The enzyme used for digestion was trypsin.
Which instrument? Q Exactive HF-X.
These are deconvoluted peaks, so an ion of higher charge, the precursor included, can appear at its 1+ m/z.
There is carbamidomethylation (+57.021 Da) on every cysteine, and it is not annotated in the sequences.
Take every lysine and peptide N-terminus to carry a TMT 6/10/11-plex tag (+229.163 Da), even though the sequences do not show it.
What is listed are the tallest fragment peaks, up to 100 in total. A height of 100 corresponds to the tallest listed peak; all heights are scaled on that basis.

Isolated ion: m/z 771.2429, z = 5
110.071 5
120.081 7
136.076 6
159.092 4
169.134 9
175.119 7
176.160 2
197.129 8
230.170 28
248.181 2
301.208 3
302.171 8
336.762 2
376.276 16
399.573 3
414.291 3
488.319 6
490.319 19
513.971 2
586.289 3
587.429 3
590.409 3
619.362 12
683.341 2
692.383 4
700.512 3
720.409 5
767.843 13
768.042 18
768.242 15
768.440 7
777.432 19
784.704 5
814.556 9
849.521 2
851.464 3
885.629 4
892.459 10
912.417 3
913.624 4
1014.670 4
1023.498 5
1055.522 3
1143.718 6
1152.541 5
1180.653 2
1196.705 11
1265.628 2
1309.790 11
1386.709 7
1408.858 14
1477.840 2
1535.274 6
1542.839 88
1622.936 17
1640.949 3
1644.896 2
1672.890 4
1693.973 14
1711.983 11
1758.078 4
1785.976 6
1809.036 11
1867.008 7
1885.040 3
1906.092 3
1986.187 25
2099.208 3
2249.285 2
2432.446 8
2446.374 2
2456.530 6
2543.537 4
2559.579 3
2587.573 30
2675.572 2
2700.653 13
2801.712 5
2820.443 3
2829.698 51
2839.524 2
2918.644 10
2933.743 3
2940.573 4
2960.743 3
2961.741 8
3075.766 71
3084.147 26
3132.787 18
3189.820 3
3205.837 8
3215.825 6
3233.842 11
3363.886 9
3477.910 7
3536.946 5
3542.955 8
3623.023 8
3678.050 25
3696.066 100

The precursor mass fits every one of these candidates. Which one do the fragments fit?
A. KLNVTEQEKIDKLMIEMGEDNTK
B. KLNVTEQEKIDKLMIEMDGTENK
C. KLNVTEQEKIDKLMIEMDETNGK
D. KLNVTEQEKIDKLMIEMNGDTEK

The answer is KLNVTEQEKIDKLMIEMDGTENK, option B.

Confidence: secure, 99%
Peaks accounted for: {"y1": 376.276, "y2": 490.319, "y3": 619.362, "y4": 720.409, "y5": 777.432, "y6": 892.459, "y7": 1023.498, "y8": 1152.541, "y9": 1265.628, "y12": 1867.008, "b1": 587.429, "b2": 700.512, "b3": 814.556, "b4": 913.624, "b5": 1014.670, "b6": 1143.718, "b9": 1758.078, "b11": 1986.187, "b13": 2456.530, "b14": 2587.573, "b15": 2700.653, "b16": 2829.698, "b17": 2960.743, "b18": 3075.766, "b19": 3132.787, "b20": 3233.842, "b20-H2O": 3215.825, "a4": 885.629, "a14": 2559.579, "a16": 2801.712, "a20": 3205.837, "prec-NH3^5": 767.843, "tag ion": 230.170, "prec-NH3^5 isotope": 768.042, "prec-NH3^5 2nd isotope": 768.242, "prec-NH3^5 3rd isotope": 768.440, "b17 isotope": 2961.741}